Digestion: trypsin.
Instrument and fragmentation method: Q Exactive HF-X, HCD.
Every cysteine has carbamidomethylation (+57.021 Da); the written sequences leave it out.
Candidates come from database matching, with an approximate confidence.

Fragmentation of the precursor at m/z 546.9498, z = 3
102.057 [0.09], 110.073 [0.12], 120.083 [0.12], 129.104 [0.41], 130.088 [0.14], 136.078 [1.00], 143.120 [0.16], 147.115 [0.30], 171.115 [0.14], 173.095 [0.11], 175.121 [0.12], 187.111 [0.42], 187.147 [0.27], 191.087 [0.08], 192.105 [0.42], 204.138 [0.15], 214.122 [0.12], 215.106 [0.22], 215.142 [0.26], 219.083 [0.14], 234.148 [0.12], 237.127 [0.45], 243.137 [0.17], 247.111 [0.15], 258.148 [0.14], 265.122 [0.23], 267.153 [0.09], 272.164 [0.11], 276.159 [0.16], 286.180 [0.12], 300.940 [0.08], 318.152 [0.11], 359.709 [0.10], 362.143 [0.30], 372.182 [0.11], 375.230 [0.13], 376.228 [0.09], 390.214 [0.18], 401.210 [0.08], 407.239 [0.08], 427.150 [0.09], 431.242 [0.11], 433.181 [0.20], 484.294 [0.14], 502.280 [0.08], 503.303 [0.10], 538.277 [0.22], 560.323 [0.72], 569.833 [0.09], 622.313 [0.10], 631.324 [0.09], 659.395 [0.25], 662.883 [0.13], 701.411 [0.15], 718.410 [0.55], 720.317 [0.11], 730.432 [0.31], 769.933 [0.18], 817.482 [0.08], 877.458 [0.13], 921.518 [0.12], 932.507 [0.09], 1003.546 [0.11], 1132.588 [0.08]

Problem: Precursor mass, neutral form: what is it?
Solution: First m/z − 1.00728, then × 3: 1637.828 Da.

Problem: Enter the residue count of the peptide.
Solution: Residue count: 14.

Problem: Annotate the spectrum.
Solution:
m/z 136.078: immonium Y
m/z 718.410: y6
m/z 237.127: a2
m/z 129.104: y1-H2O
m/z 147.115: y1
m/z 265.122: b2
m/z 247.111: b2-H2O
m/z 484.294: y4
m/z 130.088: y1-NH3
m/z 110.073: immonium H
m/z 234.148: y2
m/z 372.182: internal IEE
m/z 1003.546: y9
m/z 622.313: y11-H2O++
m/z 359.709: y6++
m/z 631.324: y11++
m/z 932.507: y8
m/z 102.057: immonium E
m/z 817.482: y7
m/z 1132.588: y10
m/z 502.280: y9++

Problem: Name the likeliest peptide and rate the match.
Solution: YTIEEADVPHHLSK - 99%
Probably co-isolated: DVM(+15.99)AVGISQR/2 at m/z 546.29, with y1 175.121, b2 215.106, b3 362.143, y3 390.214, b4 433.181, y4 503.303, y5 560.323, y6 659.395, y7 730.432